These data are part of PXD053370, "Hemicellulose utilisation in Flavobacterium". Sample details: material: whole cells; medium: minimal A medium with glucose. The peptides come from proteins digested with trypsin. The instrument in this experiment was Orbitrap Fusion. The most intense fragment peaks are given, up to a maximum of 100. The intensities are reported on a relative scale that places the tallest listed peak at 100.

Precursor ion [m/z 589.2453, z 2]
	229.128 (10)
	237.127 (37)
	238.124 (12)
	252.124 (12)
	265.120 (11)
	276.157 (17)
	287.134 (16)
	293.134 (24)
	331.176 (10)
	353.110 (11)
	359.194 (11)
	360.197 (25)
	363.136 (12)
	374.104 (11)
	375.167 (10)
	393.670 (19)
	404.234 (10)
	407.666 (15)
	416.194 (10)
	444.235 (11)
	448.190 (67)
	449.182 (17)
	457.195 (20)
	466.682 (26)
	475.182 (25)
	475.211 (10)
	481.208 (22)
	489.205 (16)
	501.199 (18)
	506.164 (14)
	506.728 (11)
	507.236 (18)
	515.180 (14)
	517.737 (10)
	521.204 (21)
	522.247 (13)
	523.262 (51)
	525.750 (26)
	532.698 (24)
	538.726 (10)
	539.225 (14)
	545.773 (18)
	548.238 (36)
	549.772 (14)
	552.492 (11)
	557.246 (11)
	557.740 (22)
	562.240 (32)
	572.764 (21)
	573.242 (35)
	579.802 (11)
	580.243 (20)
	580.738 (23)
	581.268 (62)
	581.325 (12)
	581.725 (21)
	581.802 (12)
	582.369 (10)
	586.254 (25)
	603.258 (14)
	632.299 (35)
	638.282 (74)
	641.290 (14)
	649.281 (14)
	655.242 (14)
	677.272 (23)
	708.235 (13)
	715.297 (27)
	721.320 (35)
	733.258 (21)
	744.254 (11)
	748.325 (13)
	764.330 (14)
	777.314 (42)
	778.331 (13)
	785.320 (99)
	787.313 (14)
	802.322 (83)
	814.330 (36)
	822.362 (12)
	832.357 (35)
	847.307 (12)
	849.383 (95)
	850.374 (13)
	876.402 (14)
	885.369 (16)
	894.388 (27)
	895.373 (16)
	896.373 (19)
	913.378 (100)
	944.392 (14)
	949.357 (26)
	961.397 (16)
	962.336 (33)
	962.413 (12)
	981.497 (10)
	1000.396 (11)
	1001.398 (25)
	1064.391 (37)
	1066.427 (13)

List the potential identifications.
TYQM[+15.9949]DYANR
Probability correct: 90%
Other contenders: none close

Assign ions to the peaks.
360.197 is y3, 523.262 is y4, 638.282 is y5, 785.320 is y6, 913.378 is y7, 457.195 is y7(2+), 538.726 is y8(2+), 265.120 is b2, 655.242 is b5, 721.320 is y6-CH4SO, 849.383 is y7-CH4SO, 895.373 is y7-H2O, 896.373 is y7-NH3, 448.190 is y7-H2O(2+), 506.728 is y8-CH4SO(2+), 375.167 is b3-H2O, 237.127 is a2, 580.243 is prec-H2O(2+), 580.738 is prec-NH3(2+)
Another precursor seems to contribute: SMFHDDNDAK, 2+, precursor 590.24. Ions: 677.272 is y6, 733.258 is b6, 814.330 is y7, 847.307 is b7, 961.397 is y8